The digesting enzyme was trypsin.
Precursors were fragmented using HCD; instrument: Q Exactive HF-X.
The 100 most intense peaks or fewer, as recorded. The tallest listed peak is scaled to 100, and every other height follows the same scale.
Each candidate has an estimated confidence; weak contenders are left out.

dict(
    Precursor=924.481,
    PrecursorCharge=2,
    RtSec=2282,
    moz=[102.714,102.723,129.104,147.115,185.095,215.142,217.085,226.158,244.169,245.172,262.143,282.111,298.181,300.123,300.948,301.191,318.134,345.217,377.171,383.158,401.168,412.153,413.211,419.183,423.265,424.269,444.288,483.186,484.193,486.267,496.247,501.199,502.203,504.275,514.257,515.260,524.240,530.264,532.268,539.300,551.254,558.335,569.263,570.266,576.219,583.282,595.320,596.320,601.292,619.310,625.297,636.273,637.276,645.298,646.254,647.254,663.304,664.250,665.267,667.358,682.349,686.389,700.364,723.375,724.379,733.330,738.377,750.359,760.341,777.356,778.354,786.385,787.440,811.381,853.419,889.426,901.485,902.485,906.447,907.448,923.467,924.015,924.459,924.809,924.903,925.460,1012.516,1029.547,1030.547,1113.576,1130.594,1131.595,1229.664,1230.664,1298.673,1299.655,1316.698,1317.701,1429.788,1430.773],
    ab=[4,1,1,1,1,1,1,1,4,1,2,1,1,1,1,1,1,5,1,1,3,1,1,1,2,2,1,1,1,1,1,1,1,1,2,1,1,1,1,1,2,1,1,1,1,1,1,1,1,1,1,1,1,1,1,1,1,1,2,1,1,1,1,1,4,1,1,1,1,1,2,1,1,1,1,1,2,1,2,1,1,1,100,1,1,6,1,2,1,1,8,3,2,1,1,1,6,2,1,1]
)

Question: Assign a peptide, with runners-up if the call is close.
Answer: TDTTLSVTQNTQNVTPK
ID confidence: 99%
Runners-up: n/a

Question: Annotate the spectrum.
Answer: y1-H2O = 129.104; y1 = 147.115; internal-TL = 215.142; b2 = 217.085; y2-H2O = 226.158; y2 = 244.169; y2 isotope = 245.172; internal-VTP = 298.181; b3-H2O = 300.123; b3 = 318.134; y3 = 345.217; b4-H2O = 401.168; b4 = 419.183; y4 = 444.288; a5 = 504.275; b5-H2O = 514.257; b5-H2O isotope = 515.260; b5 = 532.268; y5 = 558.335; b6-H2O = 601.292; y6 = 686.389; b7-H2O = 700.364; y7 = 787.440; y8 = 901.485; y8 isotope = 902.485; y9-NH3 = 1012.516; y9 = 1029.547; y9 isotope = 1030.547; y10-NH3 = 1113.576; y10 = 1130.594; y10 isotope = 1131.595; y11 = 1229.664; y11 isotope = 1230.664; y12 = 1316.698; y12 isotope = 1317.701; y13 = 1429.788

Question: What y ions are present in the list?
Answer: y1, y2, y3, y4, y5, y6, y7, y8, y9, y10, y11, y12 and y13.

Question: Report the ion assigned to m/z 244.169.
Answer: For m/z 244.169, the assignment is y2: the last 2 residues (PK), charge 1+.

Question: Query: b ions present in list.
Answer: b2, b3, b4 and b5.